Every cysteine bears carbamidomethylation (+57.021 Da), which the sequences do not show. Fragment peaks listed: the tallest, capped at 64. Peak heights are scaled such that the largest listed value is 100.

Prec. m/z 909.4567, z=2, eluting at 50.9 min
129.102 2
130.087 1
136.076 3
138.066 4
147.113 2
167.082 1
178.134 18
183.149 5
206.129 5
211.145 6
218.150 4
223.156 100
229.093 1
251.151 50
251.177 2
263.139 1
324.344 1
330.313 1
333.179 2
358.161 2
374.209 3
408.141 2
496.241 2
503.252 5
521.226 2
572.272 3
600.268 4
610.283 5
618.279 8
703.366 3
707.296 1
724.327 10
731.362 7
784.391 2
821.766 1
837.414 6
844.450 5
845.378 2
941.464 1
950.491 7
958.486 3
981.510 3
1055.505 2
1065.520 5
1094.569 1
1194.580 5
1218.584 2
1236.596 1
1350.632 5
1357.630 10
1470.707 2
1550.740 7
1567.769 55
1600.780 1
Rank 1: HIPLYEDLLNNYDAK, 99%
Chemical formula: C83H124N20O26; Monoisotopic mass: 1816.8996 Da; Error: -0.4 ppm; Backbone bonds with an ion: 13 of 14; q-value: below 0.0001; Observed mass: 1816.899 Da; Stretches of unproven order: H1-I2
Annotated peaks: 129.102: y1-H2O+; 130.087: y1-NH3+; 136.076: imm Y; 147.113: y1+; 183.149: int IP-CO; 211.145: int IP; 218.150: y2+; 223.156: a2+; 229.093: int NN; 251.151: b2+; 333.179: y3+; 358.161: int EDL; 374.209: int PLY; 408.141: int YED; 496.241: y4+; 503.252: int PLYE; 521.226: int LYED; 610.283: y5+; 618.279: int PLYED; 707.296: y6-NH3+; 724.327: y6+; 731.362: int PLYEDL; 784.391: y13++; 837.414: y7+; 950.491: y8+; 981.510: b8+; 1065.520: y9+; 1194.580: y10+; 1357.630: y11+; 1470.707: y12+; 1550.740: y13-NH3+; 1567.769: y13+; 1600.780: b13+

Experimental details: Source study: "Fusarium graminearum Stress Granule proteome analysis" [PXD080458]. This one is from Fusarium graminearum. The digest was prepared with trypsin. Tandem mass spectra were obtained on Q Exactive.